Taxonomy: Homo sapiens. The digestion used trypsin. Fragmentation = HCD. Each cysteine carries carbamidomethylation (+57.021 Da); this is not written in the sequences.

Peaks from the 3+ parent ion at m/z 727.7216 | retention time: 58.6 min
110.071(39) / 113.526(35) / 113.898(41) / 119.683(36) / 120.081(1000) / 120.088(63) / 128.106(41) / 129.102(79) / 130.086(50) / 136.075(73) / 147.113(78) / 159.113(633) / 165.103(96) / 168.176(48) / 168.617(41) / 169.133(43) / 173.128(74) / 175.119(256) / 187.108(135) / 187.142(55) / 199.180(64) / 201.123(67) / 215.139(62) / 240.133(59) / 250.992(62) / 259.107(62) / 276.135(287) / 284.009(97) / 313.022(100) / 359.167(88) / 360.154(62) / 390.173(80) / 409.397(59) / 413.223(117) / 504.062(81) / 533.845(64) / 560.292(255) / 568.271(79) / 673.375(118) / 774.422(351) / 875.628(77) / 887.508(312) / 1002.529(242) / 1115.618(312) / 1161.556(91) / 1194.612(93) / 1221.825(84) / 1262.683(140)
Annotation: H immonium at 110.071, F immonium at 120.081, a(2) at 159.113, y(1) at 175.119, b(2) at 187.108, internal-TI-CO at 187.142, internal-TI at 215.139, internal-FQ at 276.135, internal-NQF at 390.173, y(3) at 413.223, y(4) at 560.292, y(5) at 673.375, y(6) at 774.422, y(7) at 887.508, y(8) at 1002.529, y(9) at 1115.618, y(10) at 1262.683
Rank 1: SVFQTINQFLDLTLFTHR as its M+1 isotope, 90%
PTMs: none
Molecular formula: C101H154N26O28
Calculated monoisotopic mass: 2179.1426 Da
Intensity explained: 68%
Source protein: Monocarboxylate transporter 1 (SLC16A1, P53985)
Position in protein: 244-261
Order taken from the database: S1-V2, F3-Q8, T16-H17